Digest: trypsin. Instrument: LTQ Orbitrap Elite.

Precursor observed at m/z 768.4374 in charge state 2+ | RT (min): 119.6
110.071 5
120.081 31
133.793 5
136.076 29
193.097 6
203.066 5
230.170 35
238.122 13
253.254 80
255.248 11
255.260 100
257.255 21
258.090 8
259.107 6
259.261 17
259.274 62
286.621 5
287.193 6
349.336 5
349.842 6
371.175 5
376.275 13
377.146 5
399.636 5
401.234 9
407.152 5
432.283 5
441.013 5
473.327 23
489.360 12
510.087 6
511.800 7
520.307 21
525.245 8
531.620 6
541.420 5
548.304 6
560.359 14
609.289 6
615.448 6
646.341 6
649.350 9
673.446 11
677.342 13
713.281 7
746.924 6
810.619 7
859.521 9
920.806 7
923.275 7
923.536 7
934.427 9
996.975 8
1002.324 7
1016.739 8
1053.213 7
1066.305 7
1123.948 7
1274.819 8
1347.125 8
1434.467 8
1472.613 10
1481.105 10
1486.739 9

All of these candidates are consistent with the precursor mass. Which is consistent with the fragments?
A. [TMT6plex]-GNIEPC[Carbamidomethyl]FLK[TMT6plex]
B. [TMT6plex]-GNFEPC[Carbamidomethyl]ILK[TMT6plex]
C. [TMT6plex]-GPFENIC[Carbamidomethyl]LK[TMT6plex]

Answer: B

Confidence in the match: 0.99
Marked peaks: 120.081 -> immonium F, 230.170 -> tag ion, 287.193 -> b1, 376.275 -> y1, 401.234 -> b2, 489.360 -> y2, 520.307 -> a3, 548.304 -> b3, 649.350 -> a4, 677.342 -> b4, 859.521 -> y5, 934.427 -> b6